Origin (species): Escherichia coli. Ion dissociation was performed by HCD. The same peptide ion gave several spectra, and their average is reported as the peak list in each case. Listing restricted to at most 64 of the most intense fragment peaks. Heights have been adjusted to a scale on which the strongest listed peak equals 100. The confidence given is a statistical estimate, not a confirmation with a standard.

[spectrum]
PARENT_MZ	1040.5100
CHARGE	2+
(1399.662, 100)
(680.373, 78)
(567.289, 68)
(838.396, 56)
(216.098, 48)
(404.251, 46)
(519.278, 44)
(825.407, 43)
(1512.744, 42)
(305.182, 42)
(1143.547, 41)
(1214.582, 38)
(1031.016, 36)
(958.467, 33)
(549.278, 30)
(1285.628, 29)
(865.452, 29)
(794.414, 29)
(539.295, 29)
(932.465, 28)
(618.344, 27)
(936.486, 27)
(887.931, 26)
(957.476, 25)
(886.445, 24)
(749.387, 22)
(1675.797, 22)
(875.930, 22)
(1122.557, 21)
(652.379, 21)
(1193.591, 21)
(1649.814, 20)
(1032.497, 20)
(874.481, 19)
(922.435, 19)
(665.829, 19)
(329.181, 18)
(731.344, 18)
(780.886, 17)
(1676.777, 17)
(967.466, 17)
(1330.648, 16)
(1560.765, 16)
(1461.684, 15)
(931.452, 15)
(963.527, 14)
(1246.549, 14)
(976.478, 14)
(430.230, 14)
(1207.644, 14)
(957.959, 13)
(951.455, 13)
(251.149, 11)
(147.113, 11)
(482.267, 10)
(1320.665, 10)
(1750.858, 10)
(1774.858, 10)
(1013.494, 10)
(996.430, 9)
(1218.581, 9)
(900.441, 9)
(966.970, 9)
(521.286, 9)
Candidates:
1. SQLTHIN(deam)AAGEAHMVDVSAK 0.99
PTMs: deamidation on N7
Monoisotopic mass: 2079.0055 Da
Share of listed intensity explained: 44%
Bonds covered: 16 of 19
Protein match: Cyclic pyranopterin monophosphate synthase (moaC, P0A738)
Stretches of unproven order: S1-Q2, G10-E11, S18-A19
Interpreted peaks: 147.11 (y1) | 216.10 (b2) | 251.15 (internal HI) | 305.18 (y3) | 329.18 (b3) | 404.25 (y4) | 430.23 (b4) | 519.28 (y5) | 539.30 (a5) | 549.28 (b5-H2O) | 567.29 (b5) | 618.34 (y6) | 652.38 (a6) | 680.37 (b6) | 749.39 (y7) | 886.45 (y8) | 957.48 (y9) | 967.47 (b19++) | 976.48 (b10-H2O) | 1143.55 (y11) | 1214.58 (y12) | 1285.63 (y13) | 1676.78 (b16)